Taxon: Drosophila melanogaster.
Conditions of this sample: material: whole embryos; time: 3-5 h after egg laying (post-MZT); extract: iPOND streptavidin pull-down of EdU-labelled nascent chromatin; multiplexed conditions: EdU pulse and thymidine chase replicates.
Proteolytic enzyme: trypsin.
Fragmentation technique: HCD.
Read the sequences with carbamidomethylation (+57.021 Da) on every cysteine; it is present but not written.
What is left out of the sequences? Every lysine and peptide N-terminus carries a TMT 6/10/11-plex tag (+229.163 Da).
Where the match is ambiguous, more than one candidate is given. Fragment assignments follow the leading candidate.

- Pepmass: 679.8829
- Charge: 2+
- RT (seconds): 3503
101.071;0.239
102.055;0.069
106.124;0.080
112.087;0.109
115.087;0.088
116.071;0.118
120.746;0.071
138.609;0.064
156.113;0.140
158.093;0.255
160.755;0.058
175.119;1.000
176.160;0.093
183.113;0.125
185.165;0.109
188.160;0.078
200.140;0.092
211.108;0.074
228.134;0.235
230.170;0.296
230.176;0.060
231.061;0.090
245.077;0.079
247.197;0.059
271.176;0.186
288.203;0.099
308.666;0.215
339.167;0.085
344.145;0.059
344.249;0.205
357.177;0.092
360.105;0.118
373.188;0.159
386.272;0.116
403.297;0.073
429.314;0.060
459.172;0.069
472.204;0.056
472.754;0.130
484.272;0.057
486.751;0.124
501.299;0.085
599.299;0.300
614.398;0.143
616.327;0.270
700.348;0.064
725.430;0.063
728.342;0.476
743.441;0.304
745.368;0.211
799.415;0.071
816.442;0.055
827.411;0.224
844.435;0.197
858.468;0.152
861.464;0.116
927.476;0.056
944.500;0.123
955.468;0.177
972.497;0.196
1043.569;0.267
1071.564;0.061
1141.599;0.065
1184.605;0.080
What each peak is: imm(Q) (101.071), imm(E) (102.055), imm(R-NH3) (112.087), y1-NH3 (158.093), y1 (175.119), int(VQ-CO) (200.140), int(VQ) (228.134), tag ion (230.170), int(DD) (231.061), int(DE) (245.077), y2-NH3 (271.176), y2 (288.203), int(EVQ-H2O) (339.167), int(DEV) (344.145), int(EVQ) (357.177), int(DDE) (360.105), b4++ (373.188), b1 (386.272), int(DDEV) (459.172), int(DEVQ) (472.204), b2-NH3 (484.272), b6++ (486.751), b2 (501.299), b3-NH3 (599.299), y5 (614.398), b3 (616.327), y6-H2O (725.430), b4-NH3 (728.342), y6 (743.441), b4 (745.368), a5 (816.442), b5-NH3 (827.411), b5 (844.435), y7 (858.468), a6 (944.500), b6-NH3 (955.468), b6 (972.497), a7 (1043.569), b7 (1071.564)
Interpretation: RDDEVQVIR
Conf.: secure
Modified residues: only the fixed ones | Elemental formula: C54[13C]4H100N17[15N]O19 | Calculated mass: 1357.7517 Da | Precursor error: -0.3 ppm | Explained intensity: 75% | Bond coverage: 8 of 8 | Source protein: GEO07453p1 (RpL26, Q9VVU2) | Precursor neutral mass: 1357.751 Da | Residues whose order the peaks leave open: none